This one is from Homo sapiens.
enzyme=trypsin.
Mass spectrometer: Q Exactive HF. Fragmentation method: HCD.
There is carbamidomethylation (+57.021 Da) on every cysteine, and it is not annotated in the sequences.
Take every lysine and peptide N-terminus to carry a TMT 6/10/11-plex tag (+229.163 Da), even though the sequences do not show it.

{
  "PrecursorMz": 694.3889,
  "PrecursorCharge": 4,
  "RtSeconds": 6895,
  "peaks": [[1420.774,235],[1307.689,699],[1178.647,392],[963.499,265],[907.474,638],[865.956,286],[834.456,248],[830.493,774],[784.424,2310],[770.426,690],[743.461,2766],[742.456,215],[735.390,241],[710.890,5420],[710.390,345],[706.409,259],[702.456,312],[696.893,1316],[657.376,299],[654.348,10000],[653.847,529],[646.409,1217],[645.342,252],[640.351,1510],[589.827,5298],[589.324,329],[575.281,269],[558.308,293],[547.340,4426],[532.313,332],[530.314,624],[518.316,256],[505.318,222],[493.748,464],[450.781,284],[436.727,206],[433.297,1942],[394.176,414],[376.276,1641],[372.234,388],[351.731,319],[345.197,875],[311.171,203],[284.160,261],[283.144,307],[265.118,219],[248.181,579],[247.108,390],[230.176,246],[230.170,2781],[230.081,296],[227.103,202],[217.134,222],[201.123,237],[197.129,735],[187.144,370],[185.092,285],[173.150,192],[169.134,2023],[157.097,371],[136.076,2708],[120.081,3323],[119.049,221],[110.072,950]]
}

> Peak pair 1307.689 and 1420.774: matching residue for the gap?
Spacing 113.085 -> leucine or isoleucine (L/I), residue mass 113.084.

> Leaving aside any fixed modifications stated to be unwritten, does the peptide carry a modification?
No modifications to list.

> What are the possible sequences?
DKPTYDEIFYTLSPVNGK
ID confidence: 99%

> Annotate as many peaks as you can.
120.081: immonium F; 136.076: immonium Y; 157.097: internal SP-CO; 169.134: internal PV-CO; 185.092: internal SP; 197.129: internal PV; 201.123: internal LS; 230.170: cleaved tag; 247.108: internal TY-H2O; 265.118: internal TY; 284.160: internal SPV; 311.171: internal PVN; 345.197: b1; 351.731: b2^2+; 372.234: y5^2+; 376.276: y1; 433.297: y2; 450.781: b4^2+; 530.314: y3-NH3; 532.313: b5^2+; 547.340: y3; 589.827: b6^2+; 645.342: b7-H2O^2+; 646.409: y4; 654.348: b7^2+; 702.456: b2; 710.890: b8^2+; 743.461: y5; 784.424: b9^2+; 830.493: y6; 865.956: b10^2+; 907.474: b11-H2O^2+; 1178.647: b6; 1307.689: b7; 1420.774: b8

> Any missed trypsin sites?
Zero missed sites.

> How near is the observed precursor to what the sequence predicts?
The calculated value is m/z 694.3859, and the resulting error is +4.3 ppm.

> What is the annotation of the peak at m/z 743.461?
That's y5 at m/z 743.461, in other words the last 5 residues (PVNGK), charge 1+.

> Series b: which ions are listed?
b1, b2, b4, b5, b6, b7, b8, b9 and b10.